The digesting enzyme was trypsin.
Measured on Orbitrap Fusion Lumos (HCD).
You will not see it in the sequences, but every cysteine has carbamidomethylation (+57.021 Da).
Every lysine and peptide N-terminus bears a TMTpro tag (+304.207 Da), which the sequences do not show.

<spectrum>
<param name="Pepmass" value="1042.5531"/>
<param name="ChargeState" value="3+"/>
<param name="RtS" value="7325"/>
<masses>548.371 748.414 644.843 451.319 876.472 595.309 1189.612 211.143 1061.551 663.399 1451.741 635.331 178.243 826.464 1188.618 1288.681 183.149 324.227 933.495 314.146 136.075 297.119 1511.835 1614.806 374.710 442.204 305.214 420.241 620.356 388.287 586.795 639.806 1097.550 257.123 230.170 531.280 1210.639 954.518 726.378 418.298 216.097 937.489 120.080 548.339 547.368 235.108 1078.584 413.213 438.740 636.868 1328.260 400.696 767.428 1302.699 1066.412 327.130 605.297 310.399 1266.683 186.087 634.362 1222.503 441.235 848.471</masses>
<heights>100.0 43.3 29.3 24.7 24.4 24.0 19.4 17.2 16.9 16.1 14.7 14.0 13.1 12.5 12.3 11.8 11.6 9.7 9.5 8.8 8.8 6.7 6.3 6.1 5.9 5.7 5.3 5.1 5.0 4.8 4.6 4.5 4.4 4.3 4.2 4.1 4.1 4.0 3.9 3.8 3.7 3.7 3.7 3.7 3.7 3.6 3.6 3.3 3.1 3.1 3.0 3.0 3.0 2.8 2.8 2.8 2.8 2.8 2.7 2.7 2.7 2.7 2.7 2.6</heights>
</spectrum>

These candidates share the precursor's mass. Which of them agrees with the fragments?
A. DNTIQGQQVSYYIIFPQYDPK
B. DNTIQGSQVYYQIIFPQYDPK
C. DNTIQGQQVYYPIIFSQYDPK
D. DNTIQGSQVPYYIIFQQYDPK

C.

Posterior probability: 99%
Fragment ions: 120.080 Imm-F, 136.075 Imm-Y, 183.149 int. PI-CO, 186.087 int. QG, 211.143 int. PI, 216.097 int. NT, 235.108 int. FS, 257.123 int. QQ, 305.214 cleaved tag, 314.146 int. QGQ, 324.227 int. PII, 413.213 int. GQQV, 420.241 b1, 442.204 int. QGQQ, 451.319 y1, 548.371 y2, 635.331 b3, 663.399 y3, 748.414 b4, 826.464 y4, 876.472 b5, 933.495 b6, 937.489 y5-NH3, 954.518 y5, 1061.551 b7, 1188.618 y7, 1189.612 b8, 1288.681 b9, 1451.741 b10, 1511.835 y10, 1614.806 b11